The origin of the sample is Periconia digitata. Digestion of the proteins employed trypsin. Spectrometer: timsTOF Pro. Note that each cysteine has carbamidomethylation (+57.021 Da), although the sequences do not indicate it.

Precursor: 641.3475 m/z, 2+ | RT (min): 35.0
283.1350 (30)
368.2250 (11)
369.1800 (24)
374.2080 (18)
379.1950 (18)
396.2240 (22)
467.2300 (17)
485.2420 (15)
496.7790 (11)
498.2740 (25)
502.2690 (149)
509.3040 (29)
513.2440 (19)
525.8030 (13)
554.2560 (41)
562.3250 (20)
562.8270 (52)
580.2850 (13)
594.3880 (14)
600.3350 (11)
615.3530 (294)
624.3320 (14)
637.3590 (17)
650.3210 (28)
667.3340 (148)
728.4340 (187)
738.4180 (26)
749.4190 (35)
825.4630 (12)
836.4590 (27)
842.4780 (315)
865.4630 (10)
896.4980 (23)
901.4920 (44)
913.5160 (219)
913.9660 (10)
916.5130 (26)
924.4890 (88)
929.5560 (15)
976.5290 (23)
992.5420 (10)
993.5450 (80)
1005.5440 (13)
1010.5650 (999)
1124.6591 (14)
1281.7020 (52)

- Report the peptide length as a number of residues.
  Residue count: 11.

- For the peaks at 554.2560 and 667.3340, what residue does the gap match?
  The match is leucine or isoleucine (L/I): gap 113.0780, residue mass 113.0841.

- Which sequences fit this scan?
  [+43.0058]-DLPANLLQAQR
Posterior probability: 90%

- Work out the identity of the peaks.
  374.21 = y3, 396.22 = internal LPAN, 485.24 = y4-NH3, 502.27 = y4, 509.30 = internal PANLL, 554.26 = b5, 562.33 = y10^2, 615.35 = y5, 637.36 = internal PANLLQ, 667.33 = b6, 728.43 = y6, 842.48 = y7, 896.50 = y8-NH3, 913.52 = y8, 993.55 = y9-NH3, 1010.57 = y9

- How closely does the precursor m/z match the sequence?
  The computed m/z is 641.3491; the error is therefore -2.5 ppm.

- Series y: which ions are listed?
  y3, y4, y5, y6, y7, y8, y9 and y10.

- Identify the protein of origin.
  6-phosphogluconate dehydrogenase, decarboxylating (PDIGIT_LOCUS8259, A0A9W4XRT0), residues 440 to 450.

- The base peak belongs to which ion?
  At m/z 1010.5650: y9, corresponding to the last 9 residues (PANLLQAQR), charge 1+.